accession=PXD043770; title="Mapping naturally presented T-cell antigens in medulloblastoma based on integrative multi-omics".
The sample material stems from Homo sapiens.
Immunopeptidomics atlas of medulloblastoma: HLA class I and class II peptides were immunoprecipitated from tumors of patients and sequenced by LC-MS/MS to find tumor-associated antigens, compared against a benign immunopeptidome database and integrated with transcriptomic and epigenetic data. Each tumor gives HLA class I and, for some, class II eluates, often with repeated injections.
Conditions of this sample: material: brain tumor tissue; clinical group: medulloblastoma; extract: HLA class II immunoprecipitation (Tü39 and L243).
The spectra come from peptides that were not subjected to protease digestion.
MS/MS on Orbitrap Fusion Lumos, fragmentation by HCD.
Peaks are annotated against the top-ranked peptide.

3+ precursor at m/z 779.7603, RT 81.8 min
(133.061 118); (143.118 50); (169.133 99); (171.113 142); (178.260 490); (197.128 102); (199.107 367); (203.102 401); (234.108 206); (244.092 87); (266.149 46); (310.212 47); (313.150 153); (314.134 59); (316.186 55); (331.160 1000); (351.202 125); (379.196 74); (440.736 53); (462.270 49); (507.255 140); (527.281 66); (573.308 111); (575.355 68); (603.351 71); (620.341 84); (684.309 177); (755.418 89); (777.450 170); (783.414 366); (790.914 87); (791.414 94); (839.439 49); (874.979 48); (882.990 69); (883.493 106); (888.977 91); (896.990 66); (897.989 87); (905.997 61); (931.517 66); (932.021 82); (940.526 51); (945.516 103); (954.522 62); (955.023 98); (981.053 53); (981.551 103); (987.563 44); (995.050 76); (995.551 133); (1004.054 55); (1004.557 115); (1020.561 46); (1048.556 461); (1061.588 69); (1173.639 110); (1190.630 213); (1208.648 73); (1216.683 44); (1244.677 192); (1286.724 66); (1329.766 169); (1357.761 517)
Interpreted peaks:
y1+: 133.061
y2+: 234.108
y3+: 331.160
y5+: 527.281
b10+: 1208.648
b15++: 905.997
b16++: 954.522
b17++: 1004.054
y3-H2O+: 313.150
y3-NH3+: 314.134
y15-H2O++: 897.989
b4-H2O+: 379.196
b5-H2O+: 507.255
b6-H2O+: 620.341
b9-H2O+: 1061.588
b10-H2O+: 1190.630
b13-H2O++: 790.914
b15-H2O++: 896.990
b16-H2O++: 945.516
b17-H2O++: 995.050
b17-NH3++: 995.551
a2+: 199.107
int(GL-CO): 143.118
int(VP-CO): 169.133
int(GL): 171.113
int(VP): 197.128
int(LVP): 310.212
b13-H2O++ isotope: 791.414
b16++ isotope: 955.023
b17++ isotope: 1004.557
Assignment: EPGLQIWRVEKFDLVPVPTN
Estimated confidence: good
Precursor mass error: +2.7 ppm
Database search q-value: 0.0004
Source protein: Gelsolin (GSN, P06396)
Location: 65-84
Protein's organism: Homo sapiens
Precursor neutral mass: 2336.259 Da